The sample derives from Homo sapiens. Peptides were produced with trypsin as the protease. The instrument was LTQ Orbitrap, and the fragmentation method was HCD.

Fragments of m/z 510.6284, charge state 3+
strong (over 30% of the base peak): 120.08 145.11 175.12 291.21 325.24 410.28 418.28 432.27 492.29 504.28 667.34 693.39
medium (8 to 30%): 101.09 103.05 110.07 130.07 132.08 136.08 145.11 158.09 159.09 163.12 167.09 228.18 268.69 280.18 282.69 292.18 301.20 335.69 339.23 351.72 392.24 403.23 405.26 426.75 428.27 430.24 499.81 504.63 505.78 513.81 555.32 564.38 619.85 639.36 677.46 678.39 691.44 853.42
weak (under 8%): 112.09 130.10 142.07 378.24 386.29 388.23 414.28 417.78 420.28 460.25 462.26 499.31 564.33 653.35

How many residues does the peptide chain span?
The peptide has 9 residues.

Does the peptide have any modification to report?
Yes, the following: an iTRAQ 4-plex tag on the N-terminus and an iTRAQ 4-plex tag on K2.

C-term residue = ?
That is arginine (R).

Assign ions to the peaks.
667.34 [y5] | 504.28 [y4] | 145.11 [whole tag] | 432.27 [b4²⁺] | 175.12 [y1] | 120.08 [immonium F] | 282.69 [b2²⁺] | 339.23 [b3²⁺] | 678.39 [b8²⁺] | 619.85 [y8²⁺] | 513.81 [b5²⁺] | 159.09 [immonium W] | 677.46 [b3] | 158.09 [y1-NH3] | 853.42 [y6] | 403.23 [y3] | 555.32 [b6-H2O²⁺] | 136.08 [immonium Y] | 564.38 [b2] | 504.63 [precursor-H2O³⁺] | 292.18 [b1] | 112.09 [immonium R-NH3] | 564.33 [b6²⁺]

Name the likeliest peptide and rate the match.
[iTRAQ4plex]-FK[iTRAQ4plex]LWYTLDR
How sure: high, 99%

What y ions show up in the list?
y1, y3, y4, y5, y6 and y8.

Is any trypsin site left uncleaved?
Cleavage was missed after K2, for a total of 1.

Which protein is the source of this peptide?
NADH-cytochrome b5 reductase 3 (CYB5R3, P00387), residues 233 to 241.

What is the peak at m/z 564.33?
The signal at m/z 564.33 corresponds to b6²⁺, namely the first 6 residues (FKLWYT), charge 2+.